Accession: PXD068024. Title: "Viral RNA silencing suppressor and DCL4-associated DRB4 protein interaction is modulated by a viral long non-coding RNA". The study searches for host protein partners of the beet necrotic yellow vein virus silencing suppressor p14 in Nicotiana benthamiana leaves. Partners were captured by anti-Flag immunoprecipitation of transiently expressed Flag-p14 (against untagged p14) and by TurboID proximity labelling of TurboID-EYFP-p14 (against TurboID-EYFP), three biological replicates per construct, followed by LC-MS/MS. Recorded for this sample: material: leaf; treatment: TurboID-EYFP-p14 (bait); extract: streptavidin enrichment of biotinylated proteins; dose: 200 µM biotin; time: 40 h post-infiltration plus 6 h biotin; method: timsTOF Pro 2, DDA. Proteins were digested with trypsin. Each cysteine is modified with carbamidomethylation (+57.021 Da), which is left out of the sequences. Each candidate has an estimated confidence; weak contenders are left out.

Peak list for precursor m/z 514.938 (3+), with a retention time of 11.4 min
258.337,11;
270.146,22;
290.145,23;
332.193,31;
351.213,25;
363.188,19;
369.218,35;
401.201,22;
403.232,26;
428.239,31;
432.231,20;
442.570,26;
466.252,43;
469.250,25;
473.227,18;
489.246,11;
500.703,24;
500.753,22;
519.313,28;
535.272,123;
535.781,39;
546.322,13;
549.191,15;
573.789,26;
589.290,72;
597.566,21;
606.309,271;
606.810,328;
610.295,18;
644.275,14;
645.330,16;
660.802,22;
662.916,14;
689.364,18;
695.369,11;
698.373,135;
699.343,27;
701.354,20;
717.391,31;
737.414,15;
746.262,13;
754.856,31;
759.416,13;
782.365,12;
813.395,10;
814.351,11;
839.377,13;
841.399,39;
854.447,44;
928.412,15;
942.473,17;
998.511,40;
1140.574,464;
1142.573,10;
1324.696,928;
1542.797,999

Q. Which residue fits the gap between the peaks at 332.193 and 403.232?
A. The two peaks differ by 71.039; this matches alanine (A), residue mass 71.037.

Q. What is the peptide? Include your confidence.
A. FALAAAGSHKEEVGR
Probability: 0.99
Alternative assignments: none

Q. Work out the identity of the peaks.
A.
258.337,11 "none";
270.146,22 "none";
290.145,23 "none";
332.193,31 "b3";
351.213,25 "none";
363.188,19 "none";
369.218,35 "none";
401.201,22 "none";
403.232,26 "b4";
428.239,31 "none";
432.231,20 "none";
442.570,26 "none";
466.252,43 "none";
469.250,25 "b10-NH3²⁺";
473.227,18 "none";
489.246,11 "none";
500.703,24 "none";
500.753,22 "none";
519.313,28 "none";
535.272,123 "y10²⁺";
535.781,39 "none";
546.322,13 "none";
549.191,15 "none";
573.789,26 "none";
589.290,72 "y5";
597.566,21 "none";
606.309,271 "y12²⁺";
606.810,328 "b12²⁺";
610.295,18 "none";
644.275,14 "none";
645.330,16 "none";
660.802,22 "none";
662.916,14 "none";
689.364,18 "b8";
695.369,11 "none";
698.373,135 "y14²⁺";
699.343,27 "none";
701.354,20 "none";
717.391,31 "y6";
737.414,15 "none";
746.262,13 "none";
754.856,31 "none";
759.416,13 "none";
782.365,12 "none";
813.395,10 "none";
814.351,11 "none";
839.377,13 "none";
841.399,39 "none";
854.447,44 "y7";
928.412,15 "none";
942.473,17 "none";
998.511,40 "y9";
1140.574,464 "y11";
1142.573,10 "none";
1324.696,928 "y13";
1542.797,999 "parent"

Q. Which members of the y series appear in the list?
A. y5, y6, y7, y9, y10, y11, y12, y13 and y14.

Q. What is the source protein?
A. Exocyst complex component SEC6 isoform X1 (LOC104230017, A0A1U7X3J8, Nicotiana sylvestris), residues 157 to 171; number of other genes with the same peptide: 2.

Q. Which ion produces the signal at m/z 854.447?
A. The ion y7 accounts for m/z 854.447: the last 7 residues (HKEEVGR), charge 1+.